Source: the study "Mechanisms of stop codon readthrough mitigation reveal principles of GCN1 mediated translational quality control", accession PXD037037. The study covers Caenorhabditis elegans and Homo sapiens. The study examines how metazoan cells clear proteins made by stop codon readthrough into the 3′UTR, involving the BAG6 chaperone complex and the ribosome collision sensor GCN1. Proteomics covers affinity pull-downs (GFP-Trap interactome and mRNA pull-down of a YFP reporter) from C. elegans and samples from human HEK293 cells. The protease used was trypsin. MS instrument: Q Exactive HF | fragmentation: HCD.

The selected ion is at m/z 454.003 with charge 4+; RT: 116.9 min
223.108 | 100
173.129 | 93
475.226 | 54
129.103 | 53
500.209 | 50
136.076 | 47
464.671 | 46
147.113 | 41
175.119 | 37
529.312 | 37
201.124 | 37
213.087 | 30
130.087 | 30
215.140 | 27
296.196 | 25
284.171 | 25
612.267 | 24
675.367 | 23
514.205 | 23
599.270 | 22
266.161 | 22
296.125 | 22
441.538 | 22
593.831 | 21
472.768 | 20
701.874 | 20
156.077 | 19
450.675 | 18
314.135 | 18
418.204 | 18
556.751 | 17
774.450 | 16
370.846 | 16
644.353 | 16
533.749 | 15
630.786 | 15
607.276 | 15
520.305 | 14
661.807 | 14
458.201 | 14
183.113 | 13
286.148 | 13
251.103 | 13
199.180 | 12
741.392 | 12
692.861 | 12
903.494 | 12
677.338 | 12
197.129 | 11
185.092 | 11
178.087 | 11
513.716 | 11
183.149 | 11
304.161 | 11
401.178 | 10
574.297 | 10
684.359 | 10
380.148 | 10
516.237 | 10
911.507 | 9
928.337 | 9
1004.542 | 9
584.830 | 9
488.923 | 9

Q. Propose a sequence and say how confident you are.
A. LSIPDTEILRYEVHK
Confidence in the match: 99%

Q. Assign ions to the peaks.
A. y1 at 147.113 | y2 at 284.171 | y7^2+ at 472.768 | y8^2+ at 529.312 | y9^2+ at 593.831 | y10^2+ at 644.353 | y11^2+ at 701.874 | b2 at 201.124 | y1-18 at 129.103 | y1-17 at 130.087 | y2-18 at 266.161 | y8-18^2+ at 520.305 | y9-18^2+ at 584.830 | y11-18^2+ at 692.861 | y12-18^2+ at 741.392 | b2-18 at 183.113 | b3-18 at 296.196 | a2 at 173.129 | internal PDT-18 at 296.125 | internal PDT at 314.135 | immonium Y at 136.076

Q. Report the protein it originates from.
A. Eukaryotic translation initiation factor 4E-3 (ife-3, O61955, Caenorhabditis elegans), residues 185 to 199.

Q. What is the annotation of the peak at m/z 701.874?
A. What appears at m/z 701.874 is y11^2+, namely the last 11 residues (DTEILRYEVHK), charge 2+.

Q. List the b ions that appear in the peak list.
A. b2.